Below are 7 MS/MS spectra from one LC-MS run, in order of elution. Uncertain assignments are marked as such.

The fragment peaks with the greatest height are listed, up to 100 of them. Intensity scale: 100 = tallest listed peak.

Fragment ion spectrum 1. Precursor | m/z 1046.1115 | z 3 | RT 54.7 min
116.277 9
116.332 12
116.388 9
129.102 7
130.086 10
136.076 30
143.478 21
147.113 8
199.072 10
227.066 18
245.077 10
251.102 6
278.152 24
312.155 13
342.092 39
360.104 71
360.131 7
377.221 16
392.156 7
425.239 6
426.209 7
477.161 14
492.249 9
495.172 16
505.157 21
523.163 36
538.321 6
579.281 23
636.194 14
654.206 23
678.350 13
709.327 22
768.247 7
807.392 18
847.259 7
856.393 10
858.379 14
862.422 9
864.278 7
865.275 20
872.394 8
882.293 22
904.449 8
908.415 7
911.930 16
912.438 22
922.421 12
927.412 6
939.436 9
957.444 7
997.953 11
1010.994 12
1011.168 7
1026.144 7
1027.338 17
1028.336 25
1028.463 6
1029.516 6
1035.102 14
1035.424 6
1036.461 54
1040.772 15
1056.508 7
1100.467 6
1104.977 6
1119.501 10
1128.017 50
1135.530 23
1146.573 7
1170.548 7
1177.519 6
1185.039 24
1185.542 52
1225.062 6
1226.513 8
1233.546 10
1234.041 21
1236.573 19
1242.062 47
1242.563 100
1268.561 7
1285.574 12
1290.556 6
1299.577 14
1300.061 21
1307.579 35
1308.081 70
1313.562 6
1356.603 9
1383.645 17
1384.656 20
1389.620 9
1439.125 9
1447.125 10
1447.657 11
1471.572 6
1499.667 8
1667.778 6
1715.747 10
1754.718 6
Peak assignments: {"y1 +K": 147.113, "y2 +M": 278.152, "y3 +V": 377.221, "y4 +D": 492.249, "y5 +S": 579.281, "y6 +V": 678.350, "y7 +E": 807.392, "y8 +D": 922.421, "y9 +N": 1036.461, "y10 +V": 1135.530, "y11 +T": 1236.573, "y12 +F": 1383.645, "y16++": 911.930, "y18++ +GD": 997.953, "y20++ +YP": 1128.017, "y21++ +N": 1185.039, "y22++ +N": 1242.062, "y23++ +M": 1307.579, "b2 +[Acetyl]-SD": 245.077, "b3 +D": 360.104, "b4 +Y": 523.163, "b5 +M": 654.206, "b6 +N": 768.247, "b7 +N": 882.293, "y1-H2O": 129.102, "y1-NH3": 130.086, "y20-NH3++": 1119.501, "y22-NH3++": 1233.546, "b2-H2O": 227.066, "b3-H2O": 342.092, "b4-H2O": 505.157, "b5-H2O": 636.194, "b7-H2O": 864.278, "b8-H2O": 1027.338, "b8-NH3": 1028.336, "a4": 495.172, "int. MNN": 360.131, "int. NNY": 392.156, "int. PGDR": 426.209, "Y immonium": 136.076, "y16++ isotope": 912.438, "y21++ isotope": 1185.542, "y22-NH3++ isotope": 1234.041, "y22++ isotope": 1242.563, "y23++ isotope": 1308.081, "y12 isotope": 1384.656}
First choice: [Acetyl]-SDDYMNNYPGDRPADFTVNDEVSDVMK (0.85)
Modifications: acetylation on the N-terminus

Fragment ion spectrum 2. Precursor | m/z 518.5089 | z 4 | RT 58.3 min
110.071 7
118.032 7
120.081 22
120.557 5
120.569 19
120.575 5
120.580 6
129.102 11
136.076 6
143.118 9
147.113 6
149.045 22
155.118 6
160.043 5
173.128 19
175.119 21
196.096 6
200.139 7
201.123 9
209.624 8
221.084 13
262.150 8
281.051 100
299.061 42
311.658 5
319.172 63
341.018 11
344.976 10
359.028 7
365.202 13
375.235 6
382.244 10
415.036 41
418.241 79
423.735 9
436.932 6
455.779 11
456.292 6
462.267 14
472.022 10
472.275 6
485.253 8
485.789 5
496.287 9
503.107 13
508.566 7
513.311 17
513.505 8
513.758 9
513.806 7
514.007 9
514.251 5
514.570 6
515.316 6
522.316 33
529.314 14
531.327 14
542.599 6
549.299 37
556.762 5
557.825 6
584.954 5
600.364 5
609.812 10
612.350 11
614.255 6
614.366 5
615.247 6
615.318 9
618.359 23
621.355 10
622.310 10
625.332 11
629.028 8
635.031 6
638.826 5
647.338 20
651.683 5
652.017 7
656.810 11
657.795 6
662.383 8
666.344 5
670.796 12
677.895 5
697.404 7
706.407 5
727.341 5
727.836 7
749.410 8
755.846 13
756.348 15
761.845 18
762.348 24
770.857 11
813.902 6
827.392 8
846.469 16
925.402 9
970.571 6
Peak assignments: {"y1 +R": 175.119, "y2 +S": 262.150, "y3 +G": 319.172, "y4 +V": 418.241, "y4++": 209.624, "y5 +I": 531.327, "y6 +S": 618.359, "b4": 496.287, "b5 +E": 625.332, "b10++": 614.255, "b11++ +L": 670.796, "b12++ +L": 727.341, "b13++ +S": 770.857, "b14++ +I": 827.392, "y5-H2O": 513.311, "b13-H2O++": 761.845, "b13-NH3++": 762.348, "p-H2O++++": 514.007, "p-NH3++++": 514.251, "F immonium": 120.081, "b12++ isotope": 727.836}
First choice: RIPEEFESC[Carbamidomethyl]GLLSIVGSR with a sodium ion in place of a proton (+21.982 Da) (unlocalised) (0.90)

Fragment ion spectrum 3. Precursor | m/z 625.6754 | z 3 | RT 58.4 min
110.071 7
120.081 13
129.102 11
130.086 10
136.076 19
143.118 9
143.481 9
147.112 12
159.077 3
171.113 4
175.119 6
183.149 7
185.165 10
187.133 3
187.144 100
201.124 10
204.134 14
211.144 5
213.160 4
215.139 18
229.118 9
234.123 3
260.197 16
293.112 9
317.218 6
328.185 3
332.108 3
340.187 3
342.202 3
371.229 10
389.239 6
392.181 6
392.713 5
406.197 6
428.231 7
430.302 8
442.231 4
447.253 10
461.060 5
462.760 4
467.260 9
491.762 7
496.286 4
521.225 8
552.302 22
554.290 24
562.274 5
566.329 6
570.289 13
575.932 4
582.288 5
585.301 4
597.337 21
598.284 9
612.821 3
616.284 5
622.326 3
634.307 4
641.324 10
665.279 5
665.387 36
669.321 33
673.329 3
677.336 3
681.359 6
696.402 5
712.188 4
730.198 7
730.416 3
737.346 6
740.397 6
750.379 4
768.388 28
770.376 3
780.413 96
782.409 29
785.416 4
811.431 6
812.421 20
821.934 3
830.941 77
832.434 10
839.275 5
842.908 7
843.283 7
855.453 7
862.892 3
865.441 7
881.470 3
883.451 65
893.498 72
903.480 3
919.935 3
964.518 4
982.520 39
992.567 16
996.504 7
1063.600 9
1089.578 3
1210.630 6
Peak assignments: {"y1 +K": 147.112, "y2 +L": 260.197, "y3 +E": 389.239, "y4 +Y": 552.302, "y5 +L": 665.387, "y6 +D": 780.413, "y7 +I": 893.498, "y7++": 447.253, "y8 +V": 992.567, "y9 +A": 1063.600, "y15++": 830.941, "b2 +TI": 215.139, "b8": 812.421, "b9 +A": 883.451, "b9++": 442.231, "b10 +V": 982.520, "b10++": 491.762, "b12 +ID": 1210.630, "y1-H2O": 129.102, "y1-NH3": 130.086, "y3-H2O": 371.229, "y15-H2O++": 821.934, "b9-H2O": 865.441, "b10-H2O": 964.518, "a2": 187.144, "a9": 855.453, "int. GI-CO": 143.118, "int. GI": 171.113, "int. VI-CO": 185.165, "int. ID-CO": 201.124, "int. VI": 213.160, "int. ID": 229.118, "int. YE": 293.112, "int. VID": 328.185, "int. IDL": 342.202, "int. DLY": 392.181, "int. LYE": 406.197, "int. DLYE": 521.225, "Y immonium": 136.076}
First choice: TIS[Dehydrated]DKDGIAVIDLYELK (0.35); or TISDKD[Dehydrated]GIAVIDLYELK (0.25); or TISD[Dehydrated]KDGIAVIDLYELK (0.25)

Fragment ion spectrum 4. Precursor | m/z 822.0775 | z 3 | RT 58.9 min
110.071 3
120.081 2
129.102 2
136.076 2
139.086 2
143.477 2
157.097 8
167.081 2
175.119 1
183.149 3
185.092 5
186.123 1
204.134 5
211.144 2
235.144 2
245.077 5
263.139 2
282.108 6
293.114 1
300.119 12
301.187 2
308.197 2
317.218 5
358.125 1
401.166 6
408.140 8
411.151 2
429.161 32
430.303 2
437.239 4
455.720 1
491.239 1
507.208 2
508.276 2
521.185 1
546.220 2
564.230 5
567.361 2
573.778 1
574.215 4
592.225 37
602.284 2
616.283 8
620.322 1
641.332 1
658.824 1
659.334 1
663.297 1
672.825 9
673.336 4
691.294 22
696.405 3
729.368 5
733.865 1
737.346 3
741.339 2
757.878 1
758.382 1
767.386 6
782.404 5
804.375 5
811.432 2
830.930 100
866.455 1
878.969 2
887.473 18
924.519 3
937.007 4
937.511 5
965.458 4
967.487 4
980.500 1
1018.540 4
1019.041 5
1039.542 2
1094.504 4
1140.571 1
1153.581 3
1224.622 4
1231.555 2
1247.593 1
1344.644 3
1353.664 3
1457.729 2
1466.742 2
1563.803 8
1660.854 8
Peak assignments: {"y2 +GK": 204.134, "y3 +I": 317.218, "y4 +L": 430.303, "y5 +H": 567.361, "y6 +E": 696.405, "y7 +D": 811.432, "y8 +L": 924.519, "y9 +D": 1039.542, "y10 +N": 1153.581, "y11 +A": 1224.622, "y12 +E": 1353.664, "y13 +L": 1466.742, "y14 +P": 1563.803, "y14++": 782.404, "y15 +P": 1660.854, "y15++": 830.930, "y16++ +L": 887.473, "y17++ +V": 937.007, "y18++ +Y": 1018.540, "y20++ +DE": 1140.571, "b2 +[Delta:H(2)C(2)]-AS": 185.092, "b3 +D": 300.119, "b4 +E": 429.161, "b5 +Y": 592.225, "b6 +V": 691.294, "b7 +L": 804.375, "y1-H2O": 129.102, "y2-H2O": 186.123, "b2-H2O": 167.081, "b3-H2O": 282.108, "b4-H2O": 411.151, "b5-H2O": 574.215, "a2": 157.097, "a4": 401.166, "a5": 564.230, "a6": 663.297, "int. LP-CO": 183.149, "int. LP": 211.144, "int. YV-CO": 235.144, "int. DE": 245.077, "int. YV": 263.139, "int. EY": 293.114, "int. LPP": 308.197, "int. DEY": 408.140, "int. PPLE": 437.239, "int. DEYV": 507.208, "int. PPLEA": 508.276, "H immonium": 110.071, "Y immonium": 136.076, "y17++ isotope": 937.511, "y18++ isotope": 1019.041}
First choice: [Delta:H(2)C(2)]-ASDEYVLPPLEANDLDEHLIGK (0.90)
Modifications: an acetaldehyde adduct on the N-terminus

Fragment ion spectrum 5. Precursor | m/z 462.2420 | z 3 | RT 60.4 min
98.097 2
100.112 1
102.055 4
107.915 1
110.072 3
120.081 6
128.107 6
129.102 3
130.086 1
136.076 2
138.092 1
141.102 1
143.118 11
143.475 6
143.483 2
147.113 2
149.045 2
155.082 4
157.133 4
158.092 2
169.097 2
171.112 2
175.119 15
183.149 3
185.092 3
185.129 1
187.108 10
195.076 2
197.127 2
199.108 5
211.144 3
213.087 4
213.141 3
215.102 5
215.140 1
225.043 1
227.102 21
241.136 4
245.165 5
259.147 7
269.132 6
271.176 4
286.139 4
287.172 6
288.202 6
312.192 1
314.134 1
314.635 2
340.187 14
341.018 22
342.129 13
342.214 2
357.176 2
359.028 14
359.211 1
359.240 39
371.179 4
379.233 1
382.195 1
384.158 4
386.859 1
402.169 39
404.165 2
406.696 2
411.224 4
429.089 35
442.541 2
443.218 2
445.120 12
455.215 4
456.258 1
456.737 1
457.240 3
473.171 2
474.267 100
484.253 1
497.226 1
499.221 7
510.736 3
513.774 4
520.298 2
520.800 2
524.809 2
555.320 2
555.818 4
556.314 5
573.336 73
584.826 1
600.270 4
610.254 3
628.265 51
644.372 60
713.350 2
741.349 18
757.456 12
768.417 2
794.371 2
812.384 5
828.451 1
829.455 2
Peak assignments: {"y1 +R": 175.119, "y2 +L": 288.202, "y3 +A": 359.240, "y4 +D": 474.267, "y5 +V": 573.336, "y5++": 287.172, "y6 +A": 644.372, "y7 +L": 757.456, "y7++": 379.233, "b3 +[Acetyl]-LMD": 402.169, "b4 +P": 499.221, "b5 +E": 628.265, "b6 +L": 741.349, "b7 +A": 812.384, "y1-NH3": 158.092, "y2-NH3": 271.176, "y3-NH3": 342.214, "y4-H2O": 456.258, "y4-NH3": 457.240, "y5-H2O": 555.320, "y5-NH3": 556.314, "b2-H2O": 269.132, "b3-H2O": 384.158, "b5-H2O": 610.254, "b7-H2O": 794.371, "a1": 128.107, "a2": 259.147, "a5": 600.270, "a6": 713.350, "int. AV-CO": 143.118, "int. LA-CO": 157.133, "int. AV": 171.112, "int. DP-CO": 185.092, "int. LA": 185.129, "int. VD-CO": 187.108, "int. PE-CO": 199.108, "int. DP": 213.087, "int. VD": 215.102, "int. PE": 227.102, "int. AVD": 286.139, "int. PEL": 340.187, "int. DPE": 342.129, "int. AVDA": 357.176, "int. PELA": 411.224, "int. DPEL": 455.215, "int. MDPE": 473.171, "E immonium": 102.055}
First choice: [Acetyl]-LMDPELAVDALR (0.90)
Modifications: acetylation on the N-terminus

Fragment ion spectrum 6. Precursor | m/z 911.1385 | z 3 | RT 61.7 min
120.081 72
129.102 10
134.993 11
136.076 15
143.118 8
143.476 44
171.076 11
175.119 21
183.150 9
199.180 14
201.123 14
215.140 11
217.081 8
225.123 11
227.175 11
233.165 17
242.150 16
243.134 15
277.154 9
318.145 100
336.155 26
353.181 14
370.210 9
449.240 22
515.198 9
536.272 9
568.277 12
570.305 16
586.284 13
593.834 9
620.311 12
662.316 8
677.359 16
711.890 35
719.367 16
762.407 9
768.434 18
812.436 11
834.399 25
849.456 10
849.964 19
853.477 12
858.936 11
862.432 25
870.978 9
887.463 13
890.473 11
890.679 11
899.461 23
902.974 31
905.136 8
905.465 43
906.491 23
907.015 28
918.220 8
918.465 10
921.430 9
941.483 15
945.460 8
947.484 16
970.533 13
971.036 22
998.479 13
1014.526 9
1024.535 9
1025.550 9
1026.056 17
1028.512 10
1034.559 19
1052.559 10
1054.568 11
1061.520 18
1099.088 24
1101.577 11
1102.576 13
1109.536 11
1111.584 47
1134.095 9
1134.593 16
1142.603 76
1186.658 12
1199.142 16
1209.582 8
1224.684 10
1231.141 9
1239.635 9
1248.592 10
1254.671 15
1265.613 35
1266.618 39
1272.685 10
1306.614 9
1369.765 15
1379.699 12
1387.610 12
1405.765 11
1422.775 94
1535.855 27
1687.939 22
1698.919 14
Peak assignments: {"y1 +R": 175.119, "y6": 719.367, "y7 +D": 834.399, "y8 +I": 947.484, "y9 +N": 1061.520, "y11 +GF": 1265.613, "b11++": 677.359, "b13++ +LG": 762.407, "y11-NH3": 1248.592, "p-H2O+++": 905.136, "p-NH3+++": 905.465, "F immonium": 120.081, "y11 isotope": 1266.618}
First choice: [Carbamyl]-EVDEINKQLQLLGFNIDADTEKR (0.25); or EVDEINK[Carbamyl]QLQLLGFNIDADTEKR (0.10)

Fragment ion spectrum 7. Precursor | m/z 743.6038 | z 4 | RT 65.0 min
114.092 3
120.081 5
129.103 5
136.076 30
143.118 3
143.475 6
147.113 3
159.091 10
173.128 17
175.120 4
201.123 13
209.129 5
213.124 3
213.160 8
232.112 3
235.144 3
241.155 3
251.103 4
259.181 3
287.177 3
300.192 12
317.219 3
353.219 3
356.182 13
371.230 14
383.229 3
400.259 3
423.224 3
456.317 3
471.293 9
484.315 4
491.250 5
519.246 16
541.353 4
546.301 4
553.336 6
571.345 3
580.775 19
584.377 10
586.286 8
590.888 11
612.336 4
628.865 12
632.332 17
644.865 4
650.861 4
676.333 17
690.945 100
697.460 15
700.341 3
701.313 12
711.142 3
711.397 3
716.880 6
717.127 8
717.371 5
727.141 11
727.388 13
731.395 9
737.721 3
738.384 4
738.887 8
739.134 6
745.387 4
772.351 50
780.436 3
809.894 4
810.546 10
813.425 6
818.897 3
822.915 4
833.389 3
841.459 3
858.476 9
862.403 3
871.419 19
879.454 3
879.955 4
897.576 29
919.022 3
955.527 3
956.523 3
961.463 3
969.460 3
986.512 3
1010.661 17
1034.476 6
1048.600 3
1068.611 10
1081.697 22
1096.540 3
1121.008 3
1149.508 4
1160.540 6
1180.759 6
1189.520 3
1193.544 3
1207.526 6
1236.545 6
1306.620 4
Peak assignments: {"y1 +K": 147.113, "y3 +FE": 423.224, "y4 +Y": 586.286, "y5 +D": 701.313, "y6 +A": 772.351, "y7 +V": 871.419, "y8 +Y": 1034.476, "y9 +D": 1149.508, "y10 +S": 1236.545, "y14++": 833.389, "y20++": 1121.008, "b2 +[Acetyl]-VV": 241.155, "b3 +D": 356.182, "b4 +Y": 519.246, "b5 +L": 632.332, "b6 +V": 731.395, "b11": 1193.544, "b12 +L": 1306.620, "b15++ +KDS": 818.897, "b18++ +VSD": 969.460, "y1-H2O": 129.103, "b15-H2O++": 809.894, "a1": 114.092, "a2": 213.160, "a4": 491.250, "int. LVS": 300.192, "F immonium": 120.081, "Y immonium": 136.076}
First choice: [Acetyl]-VVDYLVSC[Carbamidomethyl]SGALKDSVSDYVADYFEK (0.90)
Modifications: acetylation on the N-terminus and carbamidomethylation on C8

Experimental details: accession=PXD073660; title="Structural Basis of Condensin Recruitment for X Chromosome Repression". The origin of the sample is Caenorhabditis elegans. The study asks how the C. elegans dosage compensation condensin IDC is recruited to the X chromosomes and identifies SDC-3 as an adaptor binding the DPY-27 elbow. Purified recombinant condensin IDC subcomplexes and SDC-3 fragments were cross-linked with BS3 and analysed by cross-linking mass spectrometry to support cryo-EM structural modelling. Recorded for this sample: treatment: BS3 cross-linking; dose: 0.5 mM BS3; extract: in-gel trypsin digest of cross-linked bands. Digestion: trypsin. Note that the instrument was Orbitrap Ascend.